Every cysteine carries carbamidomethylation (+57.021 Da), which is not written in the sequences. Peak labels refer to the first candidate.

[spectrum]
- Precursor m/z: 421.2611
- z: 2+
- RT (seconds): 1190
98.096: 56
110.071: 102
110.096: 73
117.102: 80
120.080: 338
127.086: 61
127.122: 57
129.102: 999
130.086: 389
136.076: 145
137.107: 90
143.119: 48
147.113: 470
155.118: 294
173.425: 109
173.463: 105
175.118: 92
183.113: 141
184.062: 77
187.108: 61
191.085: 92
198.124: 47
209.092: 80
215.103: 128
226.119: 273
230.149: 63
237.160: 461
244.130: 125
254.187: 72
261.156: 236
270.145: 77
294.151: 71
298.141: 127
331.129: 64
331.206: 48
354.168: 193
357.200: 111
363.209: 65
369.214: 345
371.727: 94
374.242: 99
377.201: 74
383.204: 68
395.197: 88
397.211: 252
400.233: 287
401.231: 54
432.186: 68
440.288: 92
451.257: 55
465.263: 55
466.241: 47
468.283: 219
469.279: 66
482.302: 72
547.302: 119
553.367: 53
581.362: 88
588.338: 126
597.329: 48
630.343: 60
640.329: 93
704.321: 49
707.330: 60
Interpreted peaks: 147.113 (y1 +K) | 261.156 (y2 +N) | 374.242 (y3 +L) | 237.160 (y4^2 +V) | 588.338 (y5 +D) | 254.187 (b2 +(+26)-VK) | 369.214 (b3 +D) | 468.283 (b4 +V) | 581.362 (b5 +L) | 129.102 (y1-H2O) | 130.086 (y1-NH3) | 244.130 (y2-NH3) | 451.257 (b4-NH3) | 98.096 (a1) | 440.288 (a4)
Interpretation: (+26)-VKDVLNK, probability 90%
PTMs: an acetaldehyde adduct on the N-terminus; Theoretical neutral mass: 840.5069 Da; Precursor error: +0.9 ppm; Intensity explained: 43%; Cleavages seen: 5 of 6; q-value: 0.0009

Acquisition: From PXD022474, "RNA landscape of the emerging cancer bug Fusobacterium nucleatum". The sample material stems from Fusobacterium nucleatum subsp. nucleatum ATCC 23726. Recorded for this sample: strain: ATCC 23726. The digesting enzyme was trypsin. The fragmentation method was HCD, and the measurements were made on Orbitrap Fusion.